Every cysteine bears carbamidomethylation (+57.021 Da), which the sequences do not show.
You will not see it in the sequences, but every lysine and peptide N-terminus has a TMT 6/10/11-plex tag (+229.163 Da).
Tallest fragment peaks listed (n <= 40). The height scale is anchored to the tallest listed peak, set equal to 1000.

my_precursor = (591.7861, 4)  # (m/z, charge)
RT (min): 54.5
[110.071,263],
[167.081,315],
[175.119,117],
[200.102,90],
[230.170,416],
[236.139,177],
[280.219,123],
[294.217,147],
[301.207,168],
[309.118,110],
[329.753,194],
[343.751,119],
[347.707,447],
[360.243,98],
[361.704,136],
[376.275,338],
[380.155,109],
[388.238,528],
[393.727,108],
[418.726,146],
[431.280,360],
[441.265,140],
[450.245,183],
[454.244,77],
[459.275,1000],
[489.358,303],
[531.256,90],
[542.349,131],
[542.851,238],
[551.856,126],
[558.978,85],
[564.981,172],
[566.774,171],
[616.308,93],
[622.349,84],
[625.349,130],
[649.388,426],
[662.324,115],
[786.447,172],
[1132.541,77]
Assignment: ASAPS[Phospho]PNAQVACDHCLK (firm, 99%)
PTMs: phosphorylation on S5 | Precursor error: -0.7 ppm | Explained intensity: 60% | Bond coverage: 10 of 16 | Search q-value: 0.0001 | Source protein: E3 ubiquitin/ISG15 ligase TRIM25 (TRIM25, Q14258) | Protein positions: 96-112 | Order not fixed by the main ion series: P4-Q9, C12-D13
Peak assignments: [(376.28, "y1"), (489.36, "y2"), (649.39, "y3"), (786.45, "y4"), (393.73, "y4++"), (531.26, "y6++"), (1132.54, "y7"), (566.77, "y7++"), (616.31, "y8++"), (301.21, "b1"), (388.24, "b2"), (459.28, "b3"), (441.27, "b3-H2O"), (625.35, "b5-H3PO4"), (360.24, "a2"), (431.28, "a3"), (200.10, "internal AQ"), (110.07, "Imm-H"), (230.17, "cleaved tag")]

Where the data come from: Organism: Homo sapiens. Sample conditions: material: biliary tract cancer cells; strain: KKU-100; time: 15 min; extract: Fe(III)-IMAC phosphopeptide enrichment. Proteins were digested with trypsin. Mass spectrometer used: Q Exactive.